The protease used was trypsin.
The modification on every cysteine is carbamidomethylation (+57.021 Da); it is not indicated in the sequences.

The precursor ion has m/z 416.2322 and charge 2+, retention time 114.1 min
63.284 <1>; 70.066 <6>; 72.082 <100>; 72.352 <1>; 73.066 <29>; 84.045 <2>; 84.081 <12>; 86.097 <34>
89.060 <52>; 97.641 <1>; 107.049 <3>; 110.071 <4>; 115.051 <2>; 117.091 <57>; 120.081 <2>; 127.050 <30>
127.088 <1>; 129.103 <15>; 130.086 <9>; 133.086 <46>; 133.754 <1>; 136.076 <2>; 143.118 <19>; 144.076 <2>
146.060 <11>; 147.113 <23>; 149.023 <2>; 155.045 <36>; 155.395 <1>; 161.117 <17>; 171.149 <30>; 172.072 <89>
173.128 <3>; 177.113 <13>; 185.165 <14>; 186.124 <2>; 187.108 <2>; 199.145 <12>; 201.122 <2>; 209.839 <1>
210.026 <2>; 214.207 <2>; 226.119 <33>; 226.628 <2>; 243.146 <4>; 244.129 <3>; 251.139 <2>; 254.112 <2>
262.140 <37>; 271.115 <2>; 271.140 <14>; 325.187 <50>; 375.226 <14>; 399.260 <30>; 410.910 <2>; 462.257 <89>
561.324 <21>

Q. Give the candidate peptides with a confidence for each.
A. GNVVSLDK
Match probability: 99%

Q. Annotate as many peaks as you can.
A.
- 72.082: immonium V
- 84.081: immonium K-NH3
- 86.097: immonium L/I
- 129.103: y1-H2O
- 130.086: y1-NH3
- 144.076: a2
- 147.113: y1
- 155.045: b2-NH3
- 171.149: VV-CO internal
- 172.072: b2
- 173.128: SL-CO internal
- 187.108: VS internal
- 199.145: VV internal
- 201.122: SL internal
- 243.146: a3
- 244.129: y2-H2O
- 254.112: b3-NH3
- 262.140: y2
- 271.140: b3
- 375.226: y3
- 399.260: VVSL internal
- 462.257: y4
- 561.324: y5

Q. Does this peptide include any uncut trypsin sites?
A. Missed sites: 0.

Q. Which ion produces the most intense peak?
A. m/z: 72.082 | Ion: immonium V | Description: the immonium ion of valine